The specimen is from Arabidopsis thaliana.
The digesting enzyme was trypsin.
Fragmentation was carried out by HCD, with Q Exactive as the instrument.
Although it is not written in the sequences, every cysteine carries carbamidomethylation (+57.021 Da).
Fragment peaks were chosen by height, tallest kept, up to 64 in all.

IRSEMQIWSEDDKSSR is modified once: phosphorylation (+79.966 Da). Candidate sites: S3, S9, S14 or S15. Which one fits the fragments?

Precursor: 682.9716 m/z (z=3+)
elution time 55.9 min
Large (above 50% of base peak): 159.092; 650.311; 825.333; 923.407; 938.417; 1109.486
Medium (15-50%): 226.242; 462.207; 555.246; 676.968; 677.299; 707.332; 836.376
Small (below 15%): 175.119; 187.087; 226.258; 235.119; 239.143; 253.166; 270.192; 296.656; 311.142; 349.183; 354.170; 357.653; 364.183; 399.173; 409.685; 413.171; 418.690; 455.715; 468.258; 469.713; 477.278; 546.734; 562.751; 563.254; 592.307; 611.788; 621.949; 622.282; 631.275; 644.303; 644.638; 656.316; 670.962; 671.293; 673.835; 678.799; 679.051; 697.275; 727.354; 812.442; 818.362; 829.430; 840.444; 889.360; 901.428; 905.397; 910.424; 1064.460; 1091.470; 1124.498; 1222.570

The ions b6 at 825.333, y8 at 923.407 and b7 at 938.417 fit S3 and not S9. Ion(s) b6 at 825.333, y8 at 923.407 and b7 at 938.417: match for S3, no match for S14. On the basis of b6 at 825.333, y8 at 923.407 and b7 at 938.417, the site that fits is S3, not S15. Site assignment: S3 (IRS(ph)EMQIWSEDDKSSR).

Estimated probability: 99%
Peak labels: y8 = 923.41; imm. W = 159.09; precursor-H3PO4³⁺ = 650.31; b6 = 825.33; b7 = 938.42; y9 = 1109.49; y9²⁺ = 555.25; y7 = 836.38; y6 = 707.33; precursor-NH3³⁺ = 677.30; y8²⁺ = 462.21; precursor-H2O³⁺ = 676.97; b6²⁺ = 413.17; y4 = 477.28; y5 = 592.31; b5 = 697.28; b7-H3PO4 = 840.44; b6-H3PO4 = 727.35; y3 = 349.18; y9-NH3²⁺ = 546.73; a7 = 910.42; y5²⁺ = 296.66; y1 = 175.12; y9-H2O = 1091.47; b6-H3PO4²⁺ = 364.18; y10 = 1222.57; y8-H2O = 905.40; y4²⁺ = 239.14; b7²⁺ = 469.71; y6²⁺ = 354.17; b4-H3PO4 = 468.26; y10²⁺ = 611.79; b8 = 1124.50; b2-NH3 = 253.17; b8²⁺ iso1 = 563.25; b2 = 270.19; y7²⁺ = 418.69; b8²⁺ = 562.75; y14²⁺ = 889.36; y7-H2O²⁺ = 409.69; y7-H2O = 818.36